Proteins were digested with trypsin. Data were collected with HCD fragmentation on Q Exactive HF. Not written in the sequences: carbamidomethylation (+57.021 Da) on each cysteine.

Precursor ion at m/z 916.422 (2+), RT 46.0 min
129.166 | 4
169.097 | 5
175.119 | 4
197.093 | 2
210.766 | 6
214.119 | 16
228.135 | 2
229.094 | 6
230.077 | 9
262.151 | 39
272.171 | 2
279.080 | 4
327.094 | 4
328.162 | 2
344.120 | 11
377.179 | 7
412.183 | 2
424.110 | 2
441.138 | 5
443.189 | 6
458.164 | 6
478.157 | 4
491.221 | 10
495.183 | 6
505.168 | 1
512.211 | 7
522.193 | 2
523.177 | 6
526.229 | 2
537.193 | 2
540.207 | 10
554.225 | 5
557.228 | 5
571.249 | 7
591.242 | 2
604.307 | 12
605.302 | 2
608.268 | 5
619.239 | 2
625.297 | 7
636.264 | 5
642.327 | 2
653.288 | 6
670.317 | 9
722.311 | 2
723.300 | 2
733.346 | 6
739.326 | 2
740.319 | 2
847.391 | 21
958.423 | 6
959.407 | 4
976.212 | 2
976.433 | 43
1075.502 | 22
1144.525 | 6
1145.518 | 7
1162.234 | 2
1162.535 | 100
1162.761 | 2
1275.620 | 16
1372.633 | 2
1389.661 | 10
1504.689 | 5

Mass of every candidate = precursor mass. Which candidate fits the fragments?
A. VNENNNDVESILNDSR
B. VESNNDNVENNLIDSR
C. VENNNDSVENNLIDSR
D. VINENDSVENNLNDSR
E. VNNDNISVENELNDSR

Which one? E, VNNDNISVENELNDSR. The b and y ion matches total 7 for A, 3 for B, 4 for C, 5 for D and 18 for E.

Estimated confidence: 99%
Ion assignments: 175.119 y(1); 197.093 b(2)-NH3; 214.119 b(2); 228.135 internal NI; 229.094 internal NN; 230.077 internal ND; 262.151 y(2); 328.162 b(3); 344.120 internal NND; 377.179 y(3); 443.189 b(4); 458.164 internal NNDN; 491.221 y(4); 540.207 b(5)-NH3; 557.228 b(5); 604.307 y(5); 653.288 b(6)-NH3; 670.317 b(6); 733.346 y(6); 740.319 b(7)-NH3; 847.391 y(7); 958.423 y(8)-H2O; 959.407 y(8)-NH3; 976.433 y(8); 1075.502 y(9); 1144.525 y(10)-H2O; 1145.518 y(10)-NH3; 1162.535 y(10); 1275.620 y(11); 1372.633 y(12)-NH3; 1389.661 y(12); 1504.689 y(13)